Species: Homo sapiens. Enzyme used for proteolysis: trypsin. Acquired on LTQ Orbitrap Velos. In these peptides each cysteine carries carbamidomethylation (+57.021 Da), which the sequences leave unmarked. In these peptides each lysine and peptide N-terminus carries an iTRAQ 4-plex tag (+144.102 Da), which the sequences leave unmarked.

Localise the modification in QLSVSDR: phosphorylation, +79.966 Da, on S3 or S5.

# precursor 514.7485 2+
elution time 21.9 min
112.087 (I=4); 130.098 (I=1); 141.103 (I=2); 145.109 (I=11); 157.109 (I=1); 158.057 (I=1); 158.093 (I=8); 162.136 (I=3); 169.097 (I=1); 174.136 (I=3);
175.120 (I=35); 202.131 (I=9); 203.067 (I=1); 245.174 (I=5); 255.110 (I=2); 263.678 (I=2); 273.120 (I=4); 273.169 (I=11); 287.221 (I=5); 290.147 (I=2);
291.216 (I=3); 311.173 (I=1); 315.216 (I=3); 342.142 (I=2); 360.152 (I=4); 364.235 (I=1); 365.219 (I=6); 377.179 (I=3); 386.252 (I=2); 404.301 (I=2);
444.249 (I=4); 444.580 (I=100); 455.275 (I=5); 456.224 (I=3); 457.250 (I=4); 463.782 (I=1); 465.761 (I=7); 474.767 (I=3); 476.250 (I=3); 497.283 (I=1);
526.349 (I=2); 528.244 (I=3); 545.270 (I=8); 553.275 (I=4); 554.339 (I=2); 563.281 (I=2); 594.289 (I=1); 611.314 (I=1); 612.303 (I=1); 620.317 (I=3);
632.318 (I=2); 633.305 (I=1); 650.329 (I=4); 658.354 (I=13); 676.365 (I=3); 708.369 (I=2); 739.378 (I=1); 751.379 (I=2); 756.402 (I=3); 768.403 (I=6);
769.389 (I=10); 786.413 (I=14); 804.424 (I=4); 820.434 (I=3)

The site is S3: QLS(ph)VSDR. A modification at S3 accounts for y3 at 377.179 and y4 at 476.250, whereas one at S5 does not.

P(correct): 0.99
Identified fragments: 175.120 [y1], 658.354 [y6-H3PO4], 273.169 [b1], 145.109 [cleaved tag], 545.270 [y5-H3PO4], 158.093 [y1-NH3], 465.761 [prec-H3PO4++], 455.275 [b3-H3PO4], 245.174 [a1], 273.120 [y2-NH3], 360.152 [y3-NH3], 112.087 [Imm-R-NH3], 476.250 [y4], 377.179 [y3], 756.402 [b6-H3PO4], 554.339 [b4-H3PO4], 290.147 [y2], 386.252 [b2], 157.109 [y1-H2O]